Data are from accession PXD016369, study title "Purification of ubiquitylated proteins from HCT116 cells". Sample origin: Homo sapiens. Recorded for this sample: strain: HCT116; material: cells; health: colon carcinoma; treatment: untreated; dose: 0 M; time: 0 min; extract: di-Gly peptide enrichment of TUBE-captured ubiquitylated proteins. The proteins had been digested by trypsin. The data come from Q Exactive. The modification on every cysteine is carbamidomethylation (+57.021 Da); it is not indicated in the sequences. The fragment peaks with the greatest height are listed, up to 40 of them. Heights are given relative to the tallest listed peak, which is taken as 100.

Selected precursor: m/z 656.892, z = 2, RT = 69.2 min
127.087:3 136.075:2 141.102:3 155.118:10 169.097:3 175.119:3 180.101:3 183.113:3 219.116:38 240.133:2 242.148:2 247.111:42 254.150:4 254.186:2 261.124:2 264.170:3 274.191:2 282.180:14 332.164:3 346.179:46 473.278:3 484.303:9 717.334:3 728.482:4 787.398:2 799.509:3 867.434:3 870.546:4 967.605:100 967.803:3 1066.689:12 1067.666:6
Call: M(ox)VVPAALK(gg)VVR
Estimated confidence: high
PTMs: oxidation on M1 and a diglycine remnant of ubiquitin on K8; Matched intensity: 84%; Cleavages seen: 7 of 10; Precursor neutral mass: 1311.769 Da; Stretches of unproven order: M1-V2, L7-V9
Fragment ions:
967.605: y8
346.179: b3
247.111: b2
219.116: a2
282.180: b3-CH4SO
1066.689: y9
484.303: y8^2
728.482: y5
870.546: y7
169.097: int. PA
141.102: int. PA-CO
175.119: y1
183.113: b2-CH4SO
799.509: y6
274.191: y2
240.133: int. PAA